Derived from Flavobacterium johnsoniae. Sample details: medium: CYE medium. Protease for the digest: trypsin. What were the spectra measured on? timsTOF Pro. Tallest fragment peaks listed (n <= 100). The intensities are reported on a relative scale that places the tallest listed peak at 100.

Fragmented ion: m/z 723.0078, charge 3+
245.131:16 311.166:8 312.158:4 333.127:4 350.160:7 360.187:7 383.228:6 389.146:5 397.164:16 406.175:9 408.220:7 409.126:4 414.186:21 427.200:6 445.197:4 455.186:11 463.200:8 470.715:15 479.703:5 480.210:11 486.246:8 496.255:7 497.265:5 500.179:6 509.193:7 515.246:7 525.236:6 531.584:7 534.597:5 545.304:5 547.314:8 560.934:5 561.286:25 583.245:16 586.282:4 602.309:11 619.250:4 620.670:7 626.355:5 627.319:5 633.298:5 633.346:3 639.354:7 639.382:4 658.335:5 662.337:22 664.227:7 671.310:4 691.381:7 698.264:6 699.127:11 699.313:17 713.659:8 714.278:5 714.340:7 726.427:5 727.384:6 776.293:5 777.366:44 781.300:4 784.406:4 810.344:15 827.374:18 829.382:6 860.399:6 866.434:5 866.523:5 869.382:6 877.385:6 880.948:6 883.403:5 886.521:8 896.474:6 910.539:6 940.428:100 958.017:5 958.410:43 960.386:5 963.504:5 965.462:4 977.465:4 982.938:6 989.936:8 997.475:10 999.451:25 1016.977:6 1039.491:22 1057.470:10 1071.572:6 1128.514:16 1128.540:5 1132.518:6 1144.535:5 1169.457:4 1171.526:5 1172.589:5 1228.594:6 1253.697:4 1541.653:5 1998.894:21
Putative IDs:
* AVPFPNNEQMVYDTGEDLK: 0.90
Formula: C95H143N23O33S; Mass error: +3.5 ppm; Bonds covered: 7 of 18; Precursor neutral mass: 2166.002 Da
What each peak is: internal EQM 389.146, internal PNNE 455.186, y8 2+ 470.715, y5 561.286, internal PNNEQ 583.245, y6 662.337, internal PFPNNE 699.313, y7 777.366, y8 940.428, y17-H2O 2+ 989.936, b9 997.475, y9 1039.491, b10 1128.514, y13 1541.653